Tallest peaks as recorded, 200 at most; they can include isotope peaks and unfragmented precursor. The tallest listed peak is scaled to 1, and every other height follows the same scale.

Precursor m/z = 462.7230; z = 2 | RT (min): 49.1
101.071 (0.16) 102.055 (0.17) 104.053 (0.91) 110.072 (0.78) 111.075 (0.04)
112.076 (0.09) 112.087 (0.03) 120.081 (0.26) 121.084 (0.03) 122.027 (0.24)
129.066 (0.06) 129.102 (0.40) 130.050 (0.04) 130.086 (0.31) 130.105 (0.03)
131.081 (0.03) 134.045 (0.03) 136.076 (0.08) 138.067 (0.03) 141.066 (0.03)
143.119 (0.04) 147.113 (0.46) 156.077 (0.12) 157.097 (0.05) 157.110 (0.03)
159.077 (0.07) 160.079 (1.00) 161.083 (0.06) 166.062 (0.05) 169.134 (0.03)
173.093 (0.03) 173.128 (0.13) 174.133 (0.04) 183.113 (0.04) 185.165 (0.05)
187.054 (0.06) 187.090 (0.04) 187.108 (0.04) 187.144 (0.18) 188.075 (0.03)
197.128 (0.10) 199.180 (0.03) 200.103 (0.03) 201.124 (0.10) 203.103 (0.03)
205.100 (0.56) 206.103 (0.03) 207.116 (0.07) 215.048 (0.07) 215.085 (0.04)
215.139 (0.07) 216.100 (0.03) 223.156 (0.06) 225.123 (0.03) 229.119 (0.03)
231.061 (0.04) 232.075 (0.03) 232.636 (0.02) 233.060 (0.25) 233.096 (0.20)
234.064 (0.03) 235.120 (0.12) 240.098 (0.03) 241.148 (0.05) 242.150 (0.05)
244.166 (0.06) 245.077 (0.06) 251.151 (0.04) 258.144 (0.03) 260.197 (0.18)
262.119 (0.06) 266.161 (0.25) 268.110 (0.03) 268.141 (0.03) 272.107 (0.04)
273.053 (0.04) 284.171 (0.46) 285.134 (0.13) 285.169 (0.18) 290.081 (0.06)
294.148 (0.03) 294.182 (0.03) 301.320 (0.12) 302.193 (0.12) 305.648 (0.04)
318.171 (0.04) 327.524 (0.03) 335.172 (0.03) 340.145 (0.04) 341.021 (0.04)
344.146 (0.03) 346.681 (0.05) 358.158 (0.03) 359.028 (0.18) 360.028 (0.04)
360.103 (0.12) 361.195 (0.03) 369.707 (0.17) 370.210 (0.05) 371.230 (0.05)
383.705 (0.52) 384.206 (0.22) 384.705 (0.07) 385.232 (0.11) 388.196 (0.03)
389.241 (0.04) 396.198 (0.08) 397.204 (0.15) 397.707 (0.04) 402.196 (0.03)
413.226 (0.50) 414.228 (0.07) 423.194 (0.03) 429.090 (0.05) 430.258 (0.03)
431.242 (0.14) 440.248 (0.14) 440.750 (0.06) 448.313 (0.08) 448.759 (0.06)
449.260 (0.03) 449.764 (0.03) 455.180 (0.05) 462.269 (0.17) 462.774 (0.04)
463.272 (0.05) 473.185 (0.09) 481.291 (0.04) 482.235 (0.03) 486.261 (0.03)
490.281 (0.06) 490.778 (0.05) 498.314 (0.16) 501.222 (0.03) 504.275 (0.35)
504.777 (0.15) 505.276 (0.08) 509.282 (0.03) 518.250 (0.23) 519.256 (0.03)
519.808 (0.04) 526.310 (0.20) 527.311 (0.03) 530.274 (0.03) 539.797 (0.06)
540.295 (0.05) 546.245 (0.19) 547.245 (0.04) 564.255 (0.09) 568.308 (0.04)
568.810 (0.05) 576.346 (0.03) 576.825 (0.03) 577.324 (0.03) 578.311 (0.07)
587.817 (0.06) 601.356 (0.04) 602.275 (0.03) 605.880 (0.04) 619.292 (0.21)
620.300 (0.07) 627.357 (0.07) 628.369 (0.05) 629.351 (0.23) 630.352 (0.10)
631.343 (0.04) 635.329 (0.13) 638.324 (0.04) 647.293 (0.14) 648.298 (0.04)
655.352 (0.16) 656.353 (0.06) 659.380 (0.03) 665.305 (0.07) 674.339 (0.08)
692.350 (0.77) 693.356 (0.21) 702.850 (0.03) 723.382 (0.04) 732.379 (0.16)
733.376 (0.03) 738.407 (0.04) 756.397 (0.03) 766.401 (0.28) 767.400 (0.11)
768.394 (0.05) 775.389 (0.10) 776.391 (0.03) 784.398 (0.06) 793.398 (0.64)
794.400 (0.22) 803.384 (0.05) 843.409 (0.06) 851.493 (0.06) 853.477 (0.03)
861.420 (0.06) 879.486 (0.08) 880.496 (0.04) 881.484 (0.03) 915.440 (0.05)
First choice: MTGGFFHK
Certainty: almost certain
Matched intensity: 35%
Backbone bonds with an ion: 7 of 7
Termini: one end was not made by the enzyme
Order not shown by the fragments: none
What each peak is: 104.053 immonium M; 110.072 immonium H; 692.350 y6; 793.398 y7; 205.100 a2; 147.113 y1; 284.171 y2; 129.102 y1-H2O; 130.086 y1-NH3; 120.081 immonium F; 266.161 y2-H2O; 794.400 y7 iso1; 693.356 y6 iso1; 233.096 b2; 397.204 y7++; 431.242 y3; 635.329 y5; 775.389 y7-H2O; 578.311 y4; 262.119 a3; 346.681 y6++; 318.171 y5++; 215.085 b2-H2O; 397.707 y7++ iso1; 111.075 immonium H iso1; 272.107 b3-H2O; 121.084 immonium F iso1; 776.391 y7-H2O iso1; 388.196 y7-H2O++; 130.105 y1-H2O iso1; 206.103 a2 iso1; 216.100 internal TGG

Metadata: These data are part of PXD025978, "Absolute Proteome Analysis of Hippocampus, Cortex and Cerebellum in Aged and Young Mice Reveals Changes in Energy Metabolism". Species of origin: Mus musculus. Sample details: strain: C57BL/10J; extract: SDS lysate, MED FASP LysC and trypsin digest. Digest: trypsin. The mass spectrometer used was Q Exactive HF, with HCD as the fragmentation method.